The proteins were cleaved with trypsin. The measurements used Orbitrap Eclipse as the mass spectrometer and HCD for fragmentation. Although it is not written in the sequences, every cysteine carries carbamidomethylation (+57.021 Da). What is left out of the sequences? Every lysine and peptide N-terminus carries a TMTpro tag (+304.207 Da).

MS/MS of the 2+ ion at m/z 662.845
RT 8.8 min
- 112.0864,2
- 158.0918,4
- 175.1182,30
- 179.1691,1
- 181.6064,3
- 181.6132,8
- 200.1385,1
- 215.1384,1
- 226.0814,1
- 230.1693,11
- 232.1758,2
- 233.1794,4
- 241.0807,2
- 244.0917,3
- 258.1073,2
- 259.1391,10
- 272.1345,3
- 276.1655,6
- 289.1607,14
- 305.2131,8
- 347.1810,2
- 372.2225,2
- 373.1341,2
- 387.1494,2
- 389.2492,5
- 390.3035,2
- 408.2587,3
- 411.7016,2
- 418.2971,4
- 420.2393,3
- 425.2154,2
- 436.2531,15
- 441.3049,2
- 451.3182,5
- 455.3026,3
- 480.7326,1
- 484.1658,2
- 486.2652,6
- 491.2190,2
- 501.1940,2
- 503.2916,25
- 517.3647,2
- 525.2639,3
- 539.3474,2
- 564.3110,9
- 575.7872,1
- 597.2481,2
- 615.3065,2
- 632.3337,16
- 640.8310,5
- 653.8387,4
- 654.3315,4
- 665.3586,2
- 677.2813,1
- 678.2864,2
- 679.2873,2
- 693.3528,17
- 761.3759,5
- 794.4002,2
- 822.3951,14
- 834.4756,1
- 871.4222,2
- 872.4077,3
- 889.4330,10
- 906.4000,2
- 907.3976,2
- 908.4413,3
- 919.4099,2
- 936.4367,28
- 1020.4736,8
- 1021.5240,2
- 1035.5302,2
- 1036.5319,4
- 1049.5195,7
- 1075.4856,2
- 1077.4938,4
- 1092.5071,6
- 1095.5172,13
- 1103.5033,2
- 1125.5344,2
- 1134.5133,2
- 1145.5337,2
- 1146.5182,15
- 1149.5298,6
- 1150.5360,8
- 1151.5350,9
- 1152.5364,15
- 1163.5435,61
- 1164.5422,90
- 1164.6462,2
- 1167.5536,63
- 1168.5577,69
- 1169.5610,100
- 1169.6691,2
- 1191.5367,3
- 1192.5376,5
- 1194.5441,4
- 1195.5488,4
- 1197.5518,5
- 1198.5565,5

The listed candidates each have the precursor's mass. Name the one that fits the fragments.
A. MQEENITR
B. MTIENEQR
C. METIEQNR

Select A (MQEENITR). In terms of matched b and y ions, the counts are 13 for A, 3 for B and 5 for C.

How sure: 0.99
Fragment assignments: 175.12: y1, 936.44: b5, 503.29: y4, 693.35: b3, 632.33: y5, 436.25: b1, 822.40: b4, 259.14: y2-NH3, 889.43: y7, 564.31: b2, 305.21: tag ion, 1049.52: b6, 486.27: y4-NH3, 276.17: y2, 761.38: y6, 389.25: y3, 654.33: precursor-NH3^2, 158.09: y1-NH3, 653.84: precursor-H2O^2, 408.26: a1, 908.44: a5, 872.41: y7-NH3, 794.40: a4, 387.15: int. QEE, 1021.52: a6, 372.22: y3-NH3, 112.09: imm(R-NH3), 871.42: y7-H2O, 665.36: a3, 615.31: y5-NH3, 919.41: b5-NH3, 373.13: int. EEN, 501.19: int. QEEN